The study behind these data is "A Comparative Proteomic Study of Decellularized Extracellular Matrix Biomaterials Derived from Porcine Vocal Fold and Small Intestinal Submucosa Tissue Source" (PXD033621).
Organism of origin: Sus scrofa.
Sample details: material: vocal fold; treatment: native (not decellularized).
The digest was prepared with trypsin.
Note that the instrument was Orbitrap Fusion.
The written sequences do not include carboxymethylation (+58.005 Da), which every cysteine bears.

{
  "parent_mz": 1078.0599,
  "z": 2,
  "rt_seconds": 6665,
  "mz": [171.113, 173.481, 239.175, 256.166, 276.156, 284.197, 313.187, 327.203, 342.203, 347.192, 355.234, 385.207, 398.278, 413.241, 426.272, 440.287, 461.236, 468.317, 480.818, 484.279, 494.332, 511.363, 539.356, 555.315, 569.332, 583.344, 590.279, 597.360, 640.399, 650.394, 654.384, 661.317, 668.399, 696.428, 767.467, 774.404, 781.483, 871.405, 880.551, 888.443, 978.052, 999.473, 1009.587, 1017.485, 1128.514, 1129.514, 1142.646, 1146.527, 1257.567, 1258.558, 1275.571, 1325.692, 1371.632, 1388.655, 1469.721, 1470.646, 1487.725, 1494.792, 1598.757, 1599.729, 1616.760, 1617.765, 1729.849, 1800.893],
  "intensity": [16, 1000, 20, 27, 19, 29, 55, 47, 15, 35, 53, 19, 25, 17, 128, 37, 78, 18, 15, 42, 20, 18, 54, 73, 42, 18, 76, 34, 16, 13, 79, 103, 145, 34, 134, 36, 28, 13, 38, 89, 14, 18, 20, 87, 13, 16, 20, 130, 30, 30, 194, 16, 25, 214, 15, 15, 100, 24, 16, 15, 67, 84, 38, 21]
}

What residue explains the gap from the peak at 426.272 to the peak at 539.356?
The gap is 113.084, which matches leucine or isoleucine (L/I), residue mass 113.084.

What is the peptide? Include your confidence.
VAIAALEVLEEENLAENAEK
Match probability: 0.99

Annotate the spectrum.
276.156 (y2); 347.192 (y3); 461.236 (y4); 590.279 (y5); 661.317 (y6); 774.404 (y7); 888.443 (y8); 1017.485 (y9); 1146.527 (y10); 1275.571 (y11); 1388.655 (y12); 1487.725 (y13); 1616.760 (y14); 1729.849 (y15); 1800.893 (y16); 171.113 (b2); 284.197 (b3); 355.234 (b4); 426.272 (b5); 539.356 (b6); 668.399 (b7); 767.467 (b8); 880.551 (b9); 1009.587 (b10); 999.473 (y9-H2O); 1128.514 (y10-H2O); 1257.567 (y11-H2O); 1371.632 (y12-NH3); 1469.721 (y13-H2O); 1598.757 (y14-H2O); 1599.729 (y14-NH3); 398.278 (a5); 511.363 (a6); 640.399 (a7); 256.166 (int AIA); 327.203 (int AIAA); 342.203 (int LEV); 385.207 (int AALE); 413.241 (int ALEV); 1129.514 (y10-H2O isotope); 1617.765 (y14 isotope)

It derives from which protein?
Ornithine aminotransferase, mitochondrial (OAT, A0A8D1ZZH0), residues 383 to 402 (shared; other genes: 6).

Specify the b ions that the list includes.
b2, b3, b4, b5, b6, b7, b8, b9 and b10.